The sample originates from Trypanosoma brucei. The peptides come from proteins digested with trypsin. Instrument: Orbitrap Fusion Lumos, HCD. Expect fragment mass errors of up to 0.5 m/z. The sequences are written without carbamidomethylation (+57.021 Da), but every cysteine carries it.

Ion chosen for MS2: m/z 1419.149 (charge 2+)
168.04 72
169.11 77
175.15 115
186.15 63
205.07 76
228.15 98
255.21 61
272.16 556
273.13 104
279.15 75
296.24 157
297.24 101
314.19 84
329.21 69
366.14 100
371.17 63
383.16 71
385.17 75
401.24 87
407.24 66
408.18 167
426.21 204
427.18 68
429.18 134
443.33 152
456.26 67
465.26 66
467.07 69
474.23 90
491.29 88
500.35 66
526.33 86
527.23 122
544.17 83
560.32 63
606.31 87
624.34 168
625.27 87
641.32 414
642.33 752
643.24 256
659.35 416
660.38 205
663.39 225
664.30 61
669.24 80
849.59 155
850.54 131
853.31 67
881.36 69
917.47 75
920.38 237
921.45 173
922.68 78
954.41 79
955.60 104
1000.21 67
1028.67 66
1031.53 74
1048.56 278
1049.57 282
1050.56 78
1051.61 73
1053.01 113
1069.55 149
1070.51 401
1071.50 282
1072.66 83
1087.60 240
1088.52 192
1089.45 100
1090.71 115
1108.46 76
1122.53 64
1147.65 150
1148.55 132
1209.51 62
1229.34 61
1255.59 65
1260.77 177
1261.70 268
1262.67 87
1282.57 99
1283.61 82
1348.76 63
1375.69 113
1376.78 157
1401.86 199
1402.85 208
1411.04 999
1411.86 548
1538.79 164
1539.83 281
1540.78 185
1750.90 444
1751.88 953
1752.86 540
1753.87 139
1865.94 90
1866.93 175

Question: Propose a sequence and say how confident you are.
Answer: QGKETDPSEDPDYDLVQAGEYVEPR - 99%

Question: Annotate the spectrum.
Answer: 168.04 [b2-18], 169.11 [b2-17], 175.15 [y1], 186.15 [b2], 255.21 [y2-17], 272.16 [y2], 296.24 [b3-18], 314.19 [b3], 383.16 [y3-18], 401.24 [y3], 426.21 [b4-17], 427.18 [b4-17 M+1], 443.33 [b4], 500.35 [y4], 526.33 [b5-18], 527.23 [b5-17], 544.17 [b5], 641.32 [b6-18], 642.33 [b6-17], 643.24 [b6-17 M+1], 659.35 [b6], 660.38 [b6 M+1], 663.39 [y5], 664.30 [y5 M+1], 849.59 [y7], 920.38 [y8], 921.45 [y8 M+1], 954.41 [b9-18], 1031.53 [y9-17], 1048.56 [y9], 1069.55 [b10-18], 1070.51 [b10-17], 1071.50 [b10-17 M+1], 1087.60 [b10], 1088.52 [b10 M+1], 1147.65 [y10], 1148.55 [y10 M+1], 1260.77 [y11], 1282.57 [b12-17], 1283.61 [b12-17 M+1], 1375.69 [y12], 1411.04 [prec-17^2], 1538.79 [y13], 1750.90 [y15], 1865.94 [y16]

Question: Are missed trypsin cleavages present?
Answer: Yes; the enzyme missed 1, after K3.

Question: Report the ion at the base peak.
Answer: m/z 1411.04 represents prec-17^2, namely the whole peptide after loss of ammonia.

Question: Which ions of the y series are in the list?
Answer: y1, y2, y3, y4, y5, y7, y8, y9, y10, y11, y12, y13, y15 and y16.